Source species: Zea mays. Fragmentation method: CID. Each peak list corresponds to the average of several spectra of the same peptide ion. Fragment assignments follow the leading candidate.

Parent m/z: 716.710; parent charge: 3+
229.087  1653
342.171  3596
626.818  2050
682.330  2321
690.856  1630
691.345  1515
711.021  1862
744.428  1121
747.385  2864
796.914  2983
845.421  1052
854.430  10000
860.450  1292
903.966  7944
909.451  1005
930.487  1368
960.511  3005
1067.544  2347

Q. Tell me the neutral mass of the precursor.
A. Result 2147.108 Da; calc: (m/z − 1.00728) × 3.

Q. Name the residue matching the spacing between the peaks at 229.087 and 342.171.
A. The gap is 113.084, which matches leucine or isoleucine (L/I), residue mass 113.084.

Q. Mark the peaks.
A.
b2	229.09
b3	342.17
y12^2	626.82
y13-17^2	682.33
y13^2	690.86
p-17^3	711.02
y7	744.43
y14^2	747.39
y15^2	796.91
y16-18^2	845.42
y16^2	854.43
y17^2	903.97
y9	930.49
y18^2	960.51
y10	1067.54

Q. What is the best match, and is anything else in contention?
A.
  NNLVDVLQGQHADASQLVAR | 0.99

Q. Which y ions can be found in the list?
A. y7, y9, y10, y12, y13, y14, y15, y16, y17 and y18.

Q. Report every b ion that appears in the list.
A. b2 and b3.